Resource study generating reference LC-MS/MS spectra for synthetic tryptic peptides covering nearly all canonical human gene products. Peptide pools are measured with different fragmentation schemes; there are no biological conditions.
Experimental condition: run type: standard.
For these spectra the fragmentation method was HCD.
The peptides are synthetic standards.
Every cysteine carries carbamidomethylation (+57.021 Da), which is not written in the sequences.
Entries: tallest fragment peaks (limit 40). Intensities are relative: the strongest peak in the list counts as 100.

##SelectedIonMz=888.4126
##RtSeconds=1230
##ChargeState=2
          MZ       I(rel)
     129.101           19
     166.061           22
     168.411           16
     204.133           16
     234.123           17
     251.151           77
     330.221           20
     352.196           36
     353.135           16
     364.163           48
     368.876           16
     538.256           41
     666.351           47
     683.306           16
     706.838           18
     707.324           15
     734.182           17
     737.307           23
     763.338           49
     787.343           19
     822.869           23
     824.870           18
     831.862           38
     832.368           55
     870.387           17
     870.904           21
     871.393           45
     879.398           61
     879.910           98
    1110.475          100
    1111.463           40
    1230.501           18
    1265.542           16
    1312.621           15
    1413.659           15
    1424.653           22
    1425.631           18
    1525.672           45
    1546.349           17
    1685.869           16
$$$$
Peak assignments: 129.101 -> y1-18, 204.133 -> y2, 251.151 -> b2, 352.196 -> b3, 364.163 -> y3, 538.256 -> b5, 666.351 -> b6, 706.838 -> b12^2, 737.307 -> y6, 763.338 -> y13^2, 822.869 -> y14-18^2, 831.862 -> y14^2, 832.368 -> y14^2 iso1, 879.398 -> p-18^2, 879.910 -> p-17^2, 1110.475 -> y9, 1424.653 -> y12, 1525.672 -> y13
Best hit: IHTGEKPFECNVCGK (near certain)
Mods: only the fixed ones
Chemical formula: C75H118N22O24S2
Monoisotopic mass: 1774.8131 Da
Mass error: -1.4 ppm
Explained intensity: 66%
Bond coverage: 8 of 14
Observed mass: 1774.811 Da
Order not fixed by the main ion series: G4-E5, P7-E9, C10-V12, G14-K15